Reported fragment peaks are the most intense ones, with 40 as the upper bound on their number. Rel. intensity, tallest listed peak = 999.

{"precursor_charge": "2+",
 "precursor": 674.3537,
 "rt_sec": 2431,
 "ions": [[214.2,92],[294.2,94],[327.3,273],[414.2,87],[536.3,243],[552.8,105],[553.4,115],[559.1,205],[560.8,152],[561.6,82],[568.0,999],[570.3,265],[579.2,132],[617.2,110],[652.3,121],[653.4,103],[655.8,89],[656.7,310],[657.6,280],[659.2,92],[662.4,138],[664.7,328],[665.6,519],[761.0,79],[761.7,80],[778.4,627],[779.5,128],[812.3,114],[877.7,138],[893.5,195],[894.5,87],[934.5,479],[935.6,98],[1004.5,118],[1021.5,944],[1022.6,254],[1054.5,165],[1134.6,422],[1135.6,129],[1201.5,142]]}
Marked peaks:
- b2, 214.2
- y2, 294.2
- b3, 327.3
- b4, 414.2
- y4, 536.3
- b6-NH3, 553.4
- y10^2, 568.0
- b6, 570.3
- precursor-H2O^2, 665.6
- y6, 778.4
- y6 M+1, 779.5
- b8, 812.3
- y7, 877.7
- y8, 934.5
- y8 M+1, 935.6
- y9-NH3, 1004.5
- y9, 1021.5
- y9 M+1, 1022.6
- b10, 1054.5
- y10, 1134.6
- y10 M+1, 1135.6
- b11, 1201.5
Potential peptides:
#1 NVLSGVNQNQFK (0.99)
Modified residues: none
Monoisotopic mass: 1346.6943 Da
Mass error: -1.0 ppm
Intensity explained: 71%
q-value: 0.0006
Observed mass: 1346.693 Da

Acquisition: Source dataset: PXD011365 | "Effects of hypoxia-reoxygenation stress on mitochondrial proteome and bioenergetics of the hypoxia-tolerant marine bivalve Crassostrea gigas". Source species: Magallana gigas. Peptides were produced with trypsin as the protease. Precursor fragmentation: CID. Fragment tolerance: 0.5 m/z.